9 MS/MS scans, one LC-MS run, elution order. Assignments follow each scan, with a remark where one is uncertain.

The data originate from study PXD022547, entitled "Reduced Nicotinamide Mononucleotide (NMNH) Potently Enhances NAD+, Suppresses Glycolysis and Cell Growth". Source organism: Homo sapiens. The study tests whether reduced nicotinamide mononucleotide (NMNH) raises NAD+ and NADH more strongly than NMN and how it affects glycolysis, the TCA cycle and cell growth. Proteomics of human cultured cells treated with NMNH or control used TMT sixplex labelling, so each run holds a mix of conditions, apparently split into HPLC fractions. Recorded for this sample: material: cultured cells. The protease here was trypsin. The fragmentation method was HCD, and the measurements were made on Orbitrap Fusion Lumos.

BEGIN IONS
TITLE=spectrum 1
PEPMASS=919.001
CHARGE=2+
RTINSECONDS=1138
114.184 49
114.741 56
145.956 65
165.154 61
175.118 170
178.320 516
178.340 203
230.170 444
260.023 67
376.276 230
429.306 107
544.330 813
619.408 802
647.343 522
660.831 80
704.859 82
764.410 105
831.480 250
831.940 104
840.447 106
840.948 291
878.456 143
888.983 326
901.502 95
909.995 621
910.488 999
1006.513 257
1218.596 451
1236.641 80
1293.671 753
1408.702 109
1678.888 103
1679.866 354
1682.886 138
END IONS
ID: (tmt)-KADGYNQPDSK(tmt)R
Conf.: more likely than not
Not ruled out: K(tmt)ADGYNQPDSK(tmt)R, less likely
The site of the modification is ambiguous.
What each peak is, assuming the first: 175.118 [y1]; 230.170 [tag ion]; 429.306 [b2]; 544.330 [b3]; 619.408 [y3]; 647.343 [y9++]; 704.859 [y10++]; 764.410 [b5]; 831.480 [y5]; 831.940 [b11++]; 878.456 [b6]; 909.995 [p-H2O++]; 910.488 [p-NH3++]; 1006.513 [b7]; 1218.596 [b9]; 1236.641 [y8]; 1293.671 [y9]; 1408.702 [y10]

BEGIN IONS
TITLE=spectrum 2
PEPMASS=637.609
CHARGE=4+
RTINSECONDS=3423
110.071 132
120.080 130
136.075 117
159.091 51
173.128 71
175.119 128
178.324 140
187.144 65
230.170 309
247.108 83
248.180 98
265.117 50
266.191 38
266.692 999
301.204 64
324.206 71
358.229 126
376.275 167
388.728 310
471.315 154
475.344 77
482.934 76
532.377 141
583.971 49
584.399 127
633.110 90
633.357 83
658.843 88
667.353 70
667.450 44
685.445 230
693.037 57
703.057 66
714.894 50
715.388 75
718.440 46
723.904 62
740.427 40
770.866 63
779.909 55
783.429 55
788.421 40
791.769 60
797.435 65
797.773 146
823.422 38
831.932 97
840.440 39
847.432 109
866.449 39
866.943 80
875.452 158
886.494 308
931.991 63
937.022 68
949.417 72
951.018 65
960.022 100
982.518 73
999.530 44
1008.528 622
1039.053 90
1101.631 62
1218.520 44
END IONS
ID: (tmt)-QLLTLSSELSQARDEN(deam)K(tmt)R
Conf.: almost certain
Not ruled out: none
Share of listed intensity explained: 70%
Bond coverage: 13 of 17
What each peak is: 175.119 [y1]; 230.170 [tag ion]; 266.692 [y2++]; 324.206 [y3++]; 358.229 [b1]; 388.728 [y4++]; 471.315 [b2]; 482.934 [y10+++]; 532.377 [y2]; 583.971 [y13+++]; 584.399 [b3]; 633.110 [p-H2O++++]; 633.357 [p-NH3++++]; 658.843 [y9-NH3++]; 667.353 [y9++]; 685.445 [b4]; 693.037 [y16+++]; 714.894 [y10-H2O++]; 715.388 [y10-NH3++]; 723.904 [y10++]; 779.909 [y11-NH3++]; 788.421 [y11++]; 791.769 [b17+++]; 823.422 [y12-NH3++]; 831.932 [y12++]; 866.449 [y13-H2O++]; 866.943 [y13-NH3++]; 875.452 [y13++]; 886.494 [b14++]; 931.991 [y14++]; 951.018 [b15++]; 982.518 [y15++]; 999.530 [b16-H2O++]; 1008.528 [b16++]; 1039.053 [y16++]; 1101.631 [b8]

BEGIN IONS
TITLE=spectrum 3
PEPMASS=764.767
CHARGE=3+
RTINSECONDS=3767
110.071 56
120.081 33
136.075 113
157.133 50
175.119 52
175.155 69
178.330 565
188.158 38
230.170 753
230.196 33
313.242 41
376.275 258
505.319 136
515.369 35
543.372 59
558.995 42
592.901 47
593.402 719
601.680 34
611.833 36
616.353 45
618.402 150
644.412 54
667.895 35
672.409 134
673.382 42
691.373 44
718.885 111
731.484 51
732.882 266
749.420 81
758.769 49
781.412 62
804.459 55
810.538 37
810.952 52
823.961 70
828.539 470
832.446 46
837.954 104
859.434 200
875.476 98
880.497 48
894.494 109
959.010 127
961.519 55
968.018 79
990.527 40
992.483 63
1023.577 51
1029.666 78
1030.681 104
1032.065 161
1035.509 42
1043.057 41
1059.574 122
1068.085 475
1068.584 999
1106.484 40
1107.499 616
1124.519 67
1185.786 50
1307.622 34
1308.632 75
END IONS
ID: (tmt)-LK(lac)EC(cam)C(cam)DK(tmt)PLLEK(tmt)
Conf.: more likely than not
Not ruled out: none
What each peak is: 230.170 [tag ion]; 376.275 [y1]; 505.319 [y2]; 515.369 [a2]; 543.372 [b2]; 593.402 [y6++]; 618.402 [y3]; 644.412 [a3]; 672.409 [b3]; 731.484 [y4]; 732.882 [b7++]; 758.769 [p-H2O+++]; 781.412 [b8++]; 810.538 [y5-H2O]; 810.952 [y9++]; 828.539 [y5]; 832.446 [b4]; 837.954 [b9++]; 875.476 [y10++]; 894.494 [b10++]; 959.010 [b11++]; 992.483 [b5]; 1107.499 [b6]; 1185.786 [y6]

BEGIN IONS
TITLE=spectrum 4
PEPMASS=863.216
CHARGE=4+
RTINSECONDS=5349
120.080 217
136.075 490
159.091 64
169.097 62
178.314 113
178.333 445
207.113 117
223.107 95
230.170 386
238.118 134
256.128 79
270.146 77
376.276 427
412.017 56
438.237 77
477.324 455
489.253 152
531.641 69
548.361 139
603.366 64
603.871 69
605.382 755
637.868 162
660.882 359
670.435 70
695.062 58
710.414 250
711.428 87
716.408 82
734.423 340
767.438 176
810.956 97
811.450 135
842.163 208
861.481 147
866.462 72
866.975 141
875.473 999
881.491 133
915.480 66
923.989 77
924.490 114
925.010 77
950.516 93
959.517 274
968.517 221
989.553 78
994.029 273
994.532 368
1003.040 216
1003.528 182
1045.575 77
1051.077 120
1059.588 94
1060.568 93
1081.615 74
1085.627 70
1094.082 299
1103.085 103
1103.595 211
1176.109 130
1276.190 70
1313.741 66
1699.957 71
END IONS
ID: (tmt)-SGDIFK(tmt)VDVGGSEPASLSYLSFEGATK(tmt) as its M+1 isotope
Conf.: almost certain
Not ruled out: none
Share of listed intensity explained: 77%
Bond coverage: 20 of 26
What each peak is: 120.080 [imm(F)]; 136.075 [imm(Y)]; 169.097 [internal-PA]; 230.170 [tag ion]; 238.118 [internal-PAS-H2O]; 256.128 [internal-PAS]; 376.276 [y1]; 477.324 [y2]; 489.253 [b3]; 548.361 [y3]; 603.366 [b7++]; 603.871 [b7++ 13C]; 605.382 [y4]; 660.882 [b8++]; 710.414 [b9++]; 716.408 [y5-H2O]; 734.423 [y5]; 767.438 [b11++]; 810.956 [b12++]; 866.462 [b13-H2O++]; 866.975 [b13-NH3++]; 875.473 [b13++]; 881.491 [y6]; 915.480 [b14-NH3++]; 923.989 [b14++]; 924.490 [b14++ 13C]; 950.516 [y7-H2O]; 959.517 [b15++]; 968.517 [y7]; 994.029 [b16-H2O++]; 994.532 [b16-NH3++]; 1003.040 [b16++]; 1051.077 [b17-NH3++]; 1059.588 [b17++]; 1081.615 [y8]; 1094.082 [b18-H2O++]; 1103.085 [b18++]; 1103.595 [b18++ 13C]; 1176.109 [b19-NH3++]; 1276.190 [b21-NH3++]

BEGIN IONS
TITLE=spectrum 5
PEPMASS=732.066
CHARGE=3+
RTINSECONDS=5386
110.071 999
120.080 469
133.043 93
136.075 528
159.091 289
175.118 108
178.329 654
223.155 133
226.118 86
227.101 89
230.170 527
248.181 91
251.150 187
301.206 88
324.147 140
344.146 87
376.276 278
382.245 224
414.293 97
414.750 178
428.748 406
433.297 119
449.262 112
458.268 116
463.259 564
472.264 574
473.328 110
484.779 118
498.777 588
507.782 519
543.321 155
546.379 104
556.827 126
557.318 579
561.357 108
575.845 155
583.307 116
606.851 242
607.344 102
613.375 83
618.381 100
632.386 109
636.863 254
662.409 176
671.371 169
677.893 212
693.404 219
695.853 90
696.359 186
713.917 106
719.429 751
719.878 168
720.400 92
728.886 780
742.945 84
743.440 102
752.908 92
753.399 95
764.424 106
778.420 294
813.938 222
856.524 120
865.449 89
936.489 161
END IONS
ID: (tmt)-AIFTGHSAVVEDVAWHLL
Conf.: almost certain
Not ruled out: none
Share of listed intensity explained: 62%
Bond coverage: 15 of 17
What each peak is: 110.071 [imm(H)]; 120.080 [imm(F)]; 159.091 [imm(W)]; 223.155 [internal-HL-CO]; 230.170 [tag ion]; 251.150 [internal-HL]; 301.206 [b1]; 324.147 [internal-WH]; 344.146 [internal-VED]; 382.245 [y3]; 414.293 [b2]; 428.748 [b6++]; 463.259 [b7-H2O++]; 472.264 [b7++]; 498.777 [b8-H2O++]; 507.782 [b8++]; 557.318 [b9++]; 561.357 [b3]; 606.851 [b10++]; 662.409 [b4]; 671.371 [b11++]; 719.429 [b5]; 719.878 [b12-H2O++]; 728.886 [b12++]; 778.420 [b13++]; 813.938 [b14++]

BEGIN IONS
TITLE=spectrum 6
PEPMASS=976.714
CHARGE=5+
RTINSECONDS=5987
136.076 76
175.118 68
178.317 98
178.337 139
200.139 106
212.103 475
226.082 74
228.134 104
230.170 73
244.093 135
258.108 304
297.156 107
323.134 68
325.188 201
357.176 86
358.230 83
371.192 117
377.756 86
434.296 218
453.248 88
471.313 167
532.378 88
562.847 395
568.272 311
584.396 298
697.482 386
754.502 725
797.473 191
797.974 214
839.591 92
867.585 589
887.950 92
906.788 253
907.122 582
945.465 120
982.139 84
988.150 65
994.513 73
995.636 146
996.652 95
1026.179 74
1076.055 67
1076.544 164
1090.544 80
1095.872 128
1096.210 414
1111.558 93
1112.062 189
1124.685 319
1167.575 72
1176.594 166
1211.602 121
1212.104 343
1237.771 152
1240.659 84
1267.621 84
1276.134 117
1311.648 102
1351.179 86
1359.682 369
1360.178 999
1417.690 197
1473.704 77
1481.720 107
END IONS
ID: (tmt)-QILLGIQELLNEPNIQDPAQAEAYTIYC(cam)QN(deam)RVEYEK(tmt)R
Conf.: more likely than not
Not ruled out: (tmt)-QILLGIQELLNEPNIQDPAQAEAYTIYC(cam)Q(deam)NRVEYEK(tmt)R, less likely
The site of the modification is ambiguous.
What each peak is, assuming the first: 136.076 [imm(Y)]; 175.118 [y1]; 200.139 [internal-LN-CO]; 212.103 [internal-PN]; 226.082 [internal-NE-H2O]; 228.134 [internal-LN]; 230.170 [tag ion]; 244.093 [internal-NE]; 258.108 [internal-QE]; 297.156 [internal-PAQ]; 325.188 [internal-PNI]; 357.176 [internal-LNE]; 358.230 [b1]; 371.192 [internal-IQE]; 453.248 [internal-PNIQ]; 471.313 [b2]; 532.378 [y2]; 568.272 [internal-PNIQD]; 584.396 [b3]; 697.482 [b4]; 754.502 [b5]; 839.591 [a6]; 867.585 [b6]; 887.950 [y11++]; 907.122 [y20+++]; 945.465 [y21+++]; 988.150 [y22+++]; 995.636 [b7]; 1076.544 [y14++]; 1096.210 [y25+++]; 1112.062 [y15++]; 1124.685 [b8]; 1167.575 [y16-H2O++]; 1176.594 [y16++]; 1212.104 [y17++]; 1237.771 [b9]; 1267.621 [y18-NH3++]; 1276.134 [y18++]; 1311.648 [y19++]; 1351.179 [y20-H2O++]; 1360.178 [y20++]; 1417.690 [y21++]; 1481.720 [y22++]

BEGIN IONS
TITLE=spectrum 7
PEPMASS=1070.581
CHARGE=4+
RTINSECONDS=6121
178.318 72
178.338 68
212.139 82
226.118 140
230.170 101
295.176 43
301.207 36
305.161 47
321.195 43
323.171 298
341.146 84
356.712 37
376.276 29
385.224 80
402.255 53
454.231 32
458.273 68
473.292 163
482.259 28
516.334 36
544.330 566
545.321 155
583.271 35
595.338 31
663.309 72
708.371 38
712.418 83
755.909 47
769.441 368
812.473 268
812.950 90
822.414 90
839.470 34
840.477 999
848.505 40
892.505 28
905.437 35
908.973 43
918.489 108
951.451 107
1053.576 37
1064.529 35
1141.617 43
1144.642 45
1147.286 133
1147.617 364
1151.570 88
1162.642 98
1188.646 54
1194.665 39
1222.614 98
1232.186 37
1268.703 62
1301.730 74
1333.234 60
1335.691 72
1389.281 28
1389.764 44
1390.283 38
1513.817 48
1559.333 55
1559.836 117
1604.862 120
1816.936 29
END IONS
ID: (tmt)-ATAAPAGAPPQPQDLEFTK(tmt)LPN(deam)GLVIASLENYSPVSR
Conf.: almost certain
Not ruled out: none
Share of listed intensity explained: 72%
Bond coverage: 19 of 36
What each peak is: 226.118 [internal-PQ]; 230.170 [tag ion]; 301.207 [b1]; 323.171 [internal-PPQ]; 341.146 [internal-PQD]; 402.255 [b2]; 454.231 [internal-PQDL]; 458.273 [y4]; 473.292 [b3]; 482.259 [internal-PN(deam)GLV]; 516.334 [a4]; 544.330 [b4]; 583.271 [internal-PQDLE]; 663.309 [internal-PPQPQD]; 708.371 [y6]; 712.418 [b6]; 769.441 [b7]; 822.414 [y7]; 840.477 [b8]; 908.973 [y17++]; 951.451 [y8]; 1064.529 [y9]; 1147.286 [y29+++]; 1147.617 [y29+++ 13C]; 1151.570 [y10]; 1162.642 [b11]; 1194.665 [y20++]; 1222.614 [y11]; 1232.186 [b20++]; 1335.691 [y12]; 1559.333 [y26++]; 1559.836 [y26++ 13C]; 1604.862 [y15]; 1816.936 [y17]

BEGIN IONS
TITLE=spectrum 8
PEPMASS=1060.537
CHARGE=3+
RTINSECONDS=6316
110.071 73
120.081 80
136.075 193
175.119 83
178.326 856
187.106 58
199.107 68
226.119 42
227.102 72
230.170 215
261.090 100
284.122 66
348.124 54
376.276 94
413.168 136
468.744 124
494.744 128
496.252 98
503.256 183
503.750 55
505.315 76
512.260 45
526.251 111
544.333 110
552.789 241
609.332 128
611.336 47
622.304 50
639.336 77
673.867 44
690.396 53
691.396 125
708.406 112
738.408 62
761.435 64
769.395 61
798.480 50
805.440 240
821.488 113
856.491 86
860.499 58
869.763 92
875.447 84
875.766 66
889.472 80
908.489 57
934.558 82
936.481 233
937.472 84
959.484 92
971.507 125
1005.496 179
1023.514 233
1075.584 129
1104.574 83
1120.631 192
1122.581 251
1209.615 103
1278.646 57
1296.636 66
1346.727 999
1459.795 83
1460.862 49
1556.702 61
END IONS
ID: (tmt)-SLNFNMSVSSMEYIPEGEILVITYGR as its M+1 isotope
Conf.: almost certain
Not ruled out: none
Share of listed intensity explained: 61%
Bond coverage: 18 of 25
What each peak is: 120.081 [imm(F)]; 136.075 [imm(Y)]; 175.119 [y1]; 187.106 [internal-SV]; 199.107 [internal-PE-CO]; 227.102 [internal-PE]; 230.170 [tag ion]; 261.090 [internal-ME]; 284.122 [internal-PEG]; 348.124 [internal-SME]; 413.168 [internal-PEGE]; 496.252 [y4]; 526.251 [internal-PEGEI]; 544.333 [b3]; 609.332 [y5]; 639.336 [internal-PEGEIL]; 673.867 [y12++]; 690.396 [y6-H2O]; 691.396 [b4]; 708.406 [y6]; 805.440 [b5]; 821.488 [y7]; 908.489 [a6]; 934.558 [y8]; 936.481 [b6]; 1005.496 [b7-H2O]; 1023.514 [b7]; 1104.574 [b8-H2O]; 1120.631 [y10]; 1122.581 [b8]; 1209.615 [b9]; 1278.646 [b10-H2O]; 1296.636 [b10]; 1346.727 [y12]; 1459.795 [y13]; 1556.702 [b12]

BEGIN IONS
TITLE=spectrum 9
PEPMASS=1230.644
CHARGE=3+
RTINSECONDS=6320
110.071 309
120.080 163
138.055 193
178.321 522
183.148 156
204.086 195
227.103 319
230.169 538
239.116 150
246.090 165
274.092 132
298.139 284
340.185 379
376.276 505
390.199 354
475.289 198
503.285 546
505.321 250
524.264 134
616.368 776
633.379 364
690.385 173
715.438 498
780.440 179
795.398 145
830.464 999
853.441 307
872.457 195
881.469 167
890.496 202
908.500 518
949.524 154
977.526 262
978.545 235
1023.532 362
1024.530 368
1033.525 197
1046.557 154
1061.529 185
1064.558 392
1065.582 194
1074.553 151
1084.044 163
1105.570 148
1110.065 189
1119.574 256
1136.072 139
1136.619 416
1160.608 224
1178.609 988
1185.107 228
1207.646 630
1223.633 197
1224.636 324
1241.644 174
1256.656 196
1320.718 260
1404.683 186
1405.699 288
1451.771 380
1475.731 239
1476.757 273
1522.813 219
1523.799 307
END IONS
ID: (tmt)-C(cam)LIVDFSNPEAPLEIHTAMLALDQFQEK(tmt) as its M+2 isotope
Conf.: almost certain
Not ruled out: none
Share of listed intensity explained: 71%
Bond coverage: 21 of 27
What each peak is: 110.071 [imm(H)]; 120.080 [imm(F)]; 227.103 [internal-PE]; 230.169 [tag ion]; 298.139 [internal-PEA]; 340.185 [internal-PLE]; 376.276 [y1]; 390.199 [b1]; 475.289 [a2]; 503.285 [b2]; 505.321 [y2]; 616.368 [b3]; 633.379 [y3]; 715.438 [b4]; 780.440 [y4]; 830.464 [b5]; 872.457 [y13-NH3++]; 890.496 [y5-H2O]; 908.500 [y5]; 977.526 [b6]; 1023.532 [y6]; 1024.530 [b16-NH3++]; 1046.557 [b7-H2O]; 1064.558 [b7]; 1074.553 [b17-H2O++]; 1110.065 [b18-H2O++]; 1119.574 [y7-NH3]; 1136.619 [y7]; 1160.608 [b8-H2O]; 1178.609 [b8]; 1207.646 [y8]; 1320.718 [y9]; 1404.683 [b10]; 1405.699 [b10 13C]; 1451.771 [y10]; 1475.731 [b11]; 1522.813 [y11]